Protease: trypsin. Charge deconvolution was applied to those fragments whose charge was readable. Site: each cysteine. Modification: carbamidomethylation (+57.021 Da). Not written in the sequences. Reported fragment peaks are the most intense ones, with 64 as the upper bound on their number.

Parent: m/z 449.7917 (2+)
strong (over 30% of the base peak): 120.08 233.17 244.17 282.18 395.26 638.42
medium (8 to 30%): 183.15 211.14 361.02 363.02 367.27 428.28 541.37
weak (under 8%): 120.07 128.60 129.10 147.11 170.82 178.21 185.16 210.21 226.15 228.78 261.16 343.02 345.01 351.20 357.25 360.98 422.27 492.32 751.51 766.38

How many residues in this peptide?
A total of 8 residues.

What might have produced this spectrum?
FLPLAIPK (confident)

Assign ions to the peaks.
y6+ = 638.42 | internal PLA = 282.18 | a2+ = 233.17 | immonium F = 120.08 | y2+ = 244.17 | internal LPLA = 395.26 | internal LP = 211.14 | internal LP-CO = 183.15 | y4+ = 428.28 | y5+ = 541.37 | b2+ = 261.16 | y1+ = 147.11 | y2-H2O+ = 226.15 | y3+ = 357.25 | internal PLAIP = 492.32 | y1-H2O+ = 129.10 | y7+ = 751.51

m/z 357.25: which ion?
m/z 357.25 = y3+; the last 3 residues (IPK), charge 1+.

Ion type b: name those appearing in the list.
b2.

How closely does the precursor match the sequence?
m/z calculated: 449.7917. Resulting error: +0.1 ppm.

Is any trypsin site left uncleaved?
None were missed.